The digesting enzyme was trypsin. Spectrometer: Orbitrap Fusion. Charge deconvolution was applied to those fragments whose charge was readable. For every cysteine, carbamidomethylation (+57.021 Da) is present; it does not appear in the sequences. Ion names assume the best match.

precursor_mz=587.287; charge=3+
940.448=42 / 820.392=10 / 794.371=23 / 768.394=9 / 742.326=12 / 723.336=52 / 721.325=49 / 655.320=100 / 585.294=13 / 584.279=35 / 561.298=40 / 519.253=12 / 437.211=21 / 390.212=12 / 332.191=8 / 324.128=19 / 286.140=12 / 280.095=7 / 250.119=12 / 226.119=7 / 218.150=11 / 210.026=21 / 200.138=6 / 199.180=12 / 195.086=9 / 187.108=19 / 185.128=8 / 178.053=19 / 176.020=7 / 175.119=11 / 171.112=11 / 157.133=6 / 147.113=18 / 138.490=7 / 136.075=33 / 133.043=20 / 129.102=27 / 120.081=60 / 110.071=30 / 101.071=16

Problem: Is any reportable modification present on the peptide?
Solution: Negative.

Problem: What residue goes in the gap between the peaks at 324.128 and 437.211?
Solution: That is a gap of 113.083, so it matches leucine or isoleucine (L/I) (residue mass 113.084).

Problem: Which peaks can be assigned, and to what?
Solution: 110.071 immonium H, 120.081 immonium F, 129.102 y1-H2O, 133.043 immonium C(cam), 147.113 y1, 157.133 int. AL-CO, 171.112 int. LG, 185.128 int. AL, 195.086 b2, 200.138 y2-H2O, 218.150 y2, 286.140 int. LGD, 324.128 b3, 332.191 y3, 437.211 b4, 561.298 y6, 584.279 b5, 655.320 b6, 721.325 y7, 768.394 b7, 820.392 y8, 940.448 b9

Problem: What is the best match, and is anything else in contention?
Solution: HGEIFALGDVCGTANAK
Assignment confidence: 0.99

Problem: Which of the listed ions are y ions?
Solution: y1, y2, y3, y6, y7 and y8.

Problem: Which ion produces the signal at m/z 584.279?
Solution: Peak m/z 584.279 -> b5: the first 5 residues (HGEIF), charge 1+.

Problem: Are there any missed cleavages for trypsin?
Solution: There are none.

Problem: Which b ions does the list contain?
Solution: b2, b3, b4, b5, b6, b7 and b9.